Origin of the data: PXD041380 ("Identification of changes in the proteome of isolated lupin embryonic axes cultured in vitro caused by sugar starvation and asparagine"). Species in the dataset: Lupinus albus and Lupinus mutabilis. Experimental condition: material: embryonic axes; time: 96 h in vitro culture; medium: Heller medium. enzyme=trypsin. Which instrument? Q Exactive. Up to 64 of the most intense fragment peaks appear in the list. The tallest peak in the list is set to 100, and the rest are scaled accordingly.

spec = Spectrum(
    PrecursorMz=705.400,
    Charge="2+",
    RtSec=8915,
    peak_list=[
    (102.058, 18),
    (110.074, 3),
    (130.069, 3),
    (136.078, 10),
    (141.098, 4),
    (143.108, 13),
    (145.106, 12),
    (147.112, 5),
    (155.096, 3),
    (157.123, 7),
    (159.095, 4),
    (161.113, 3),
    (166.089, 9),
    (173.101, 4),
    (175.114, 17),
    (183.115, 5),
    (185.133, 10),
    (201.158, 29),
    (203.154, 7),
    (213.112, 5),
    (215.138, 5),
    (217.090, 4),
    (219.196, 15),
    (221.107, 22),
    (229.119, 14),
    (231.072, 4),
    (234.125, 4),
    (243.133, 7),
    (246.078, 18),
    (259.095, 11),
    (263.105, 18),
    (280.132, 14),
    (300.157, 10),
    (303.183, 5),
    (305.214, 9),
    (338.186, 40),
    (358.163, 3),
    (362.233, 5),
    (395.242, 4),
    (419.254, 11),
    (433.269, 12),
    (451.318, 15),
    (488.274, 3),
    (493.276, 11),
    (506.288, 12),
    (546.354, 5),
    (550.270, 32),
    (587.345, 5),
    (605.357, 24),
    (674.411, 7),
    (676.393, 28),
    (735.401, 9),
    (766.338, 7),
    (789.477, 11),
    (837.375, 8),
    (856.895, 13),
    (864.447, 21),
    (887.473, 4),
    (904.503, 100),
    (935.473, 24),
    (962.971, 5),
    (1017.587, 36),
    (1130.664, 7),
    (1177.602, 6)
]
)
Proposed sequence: [iTRAQ8plex]-NSVALDIINF (high)
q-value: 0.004
Measured neutral mass: 1408.785 Da
Cleavage: one end was not made by the enzyme
Order not fixed by the main ion series: none
Ion assignments: y1 (166.089); y2 (280.132); b1 (419.254); b2 (506.288); b3 (605.357); b4 (676.393); b5 (789.477); b6 (904.503); b7 (1017.587); b8 (1130.664); y2-NH3 (263.105); b2-H2O (488.274); b3-H2O (587.345); b6-NH3 (887.473); int ALD (300.157); cleaved tag (305.214)